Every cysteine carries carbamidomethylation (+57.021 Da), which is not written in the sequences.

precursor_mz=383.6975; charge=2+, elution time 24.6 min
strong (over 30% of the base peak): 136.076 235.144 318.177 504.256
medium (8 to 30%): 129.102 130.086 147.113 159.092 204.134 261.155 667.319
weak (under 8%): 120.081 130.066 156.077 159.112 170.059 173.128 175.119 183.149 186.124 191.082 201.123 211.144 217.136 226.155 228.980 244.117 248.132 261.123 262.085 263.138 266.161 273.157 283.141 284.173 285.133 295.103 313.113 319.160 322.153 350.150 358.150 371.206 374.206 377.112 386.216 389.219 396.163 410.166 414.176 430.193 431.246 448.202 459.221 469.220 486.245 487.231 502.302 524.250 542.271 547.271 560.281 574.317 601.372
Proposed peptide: VYWGGGK (0.99)
Modified residues: none
Calculated mass: 765.3810 Da
Error: -0.7 ppm
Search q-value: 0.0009
Order not fixed by the main ion series: none
Matched peaks: 147.11 -> y1 | 204.13 -> y2 | 261.16 -> y3 | 318.18 -> y4 | 504.26 -> y5 | 667.32 -> y6 | 263.14 -> b2 | 129.10 -> y1-18 | 130.09 -> y1-17 | 186.12 -> y2-18 | 487.23 -> y5-17 | 244.12 -> y5-17^2 | 235.14 -> a2 | 322.15 -> int YW-28 | 350.15 -> int YW | 358.15 -> int WGGG | 136.08 -> immonium Y | 159.09 -> immonium W

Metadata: Digestion: trypsin. Acquisition: HCD on Orbitrap Exploris 480.